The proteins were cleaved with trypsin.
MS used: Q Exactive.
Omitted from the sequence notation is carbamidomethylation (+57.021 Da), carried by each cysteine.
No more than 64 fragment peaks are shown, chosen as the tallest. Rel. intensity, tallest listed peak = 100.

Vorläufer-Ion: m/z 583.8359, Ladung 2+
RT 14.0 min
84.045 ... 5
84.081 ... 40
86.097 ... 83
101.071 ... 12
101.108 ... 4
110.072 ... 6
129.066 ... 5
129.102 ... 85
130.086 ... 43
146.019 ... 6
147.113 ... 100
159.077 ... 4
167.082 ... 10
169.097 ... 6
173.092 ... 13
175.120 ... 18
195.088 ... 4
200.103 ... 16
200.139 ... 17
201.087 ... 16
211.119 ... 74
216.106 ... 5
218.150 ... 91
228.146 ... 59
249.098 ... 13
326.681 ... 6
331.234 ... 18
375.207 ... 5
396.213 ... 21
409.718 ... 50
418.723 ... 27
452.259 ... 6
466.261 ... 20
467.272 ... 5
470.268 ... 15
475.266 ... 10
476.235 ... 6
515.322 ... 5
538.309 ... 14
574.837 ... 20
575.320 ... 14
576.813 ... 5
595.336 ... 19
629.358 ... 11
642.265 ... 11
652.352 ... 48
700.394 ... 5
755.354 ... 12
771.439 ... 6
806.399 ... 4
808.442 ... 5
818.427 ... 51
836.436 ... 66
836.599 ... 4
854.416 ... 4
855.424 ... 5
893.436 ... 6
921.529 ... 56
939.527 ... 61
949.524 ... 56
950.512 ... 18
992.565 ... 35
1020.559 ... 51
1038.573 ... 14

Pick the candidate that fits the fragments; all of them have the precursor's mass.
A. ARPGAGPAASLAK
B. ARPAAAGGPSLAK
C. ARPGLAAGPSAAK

Answer: B

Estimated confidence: firm, 99%
Marked peaks: y1+ (147.113); y2+ (218.150); y3+ (331.234); y5+ (515.322); y7+ (629.358); y8+ (700.394); y9+ (771.439); y11+ (939.527); y11++ (470.268); b2+ (228.146); b5+ (467.272); b6+ (538.309); b7+ (595.336); b8+ (652.352); b8++ (326.681); b9++ (375.207); b10+ (836.436); b10++ (418.723); b11+ (949.524); b11++ (475.266); b12+ (1020.559); y1-H2O+ (129.102); y1-NH3+ (130.086); y2-H2O+ (200.139); b2-NH3+ (211.119); b10-H2O+ (818.427); b10-H2O++ (409.718); b11-H2O++ (466.261); a10+ (808.442); a11+ (921.529); a12+ (992.565); precursor-H2O++ (574.837); precursor-NH3++ (575.320); AG-CO internal (101.071); AG internal (129.066); PA internal (169.097); AAG internal (200.103); immonium K-NH3 (84.081); immonium L/I (86.097); immonium K (101.108)
Probably mixed in: TM[Oxidation]GHAGAIVSGSSGTAQAK (3+, m/z 582.95): b7+ (642.265); b8+ (755.354); y9+ (806.399); b9+ (854.416); y10+ (893.436)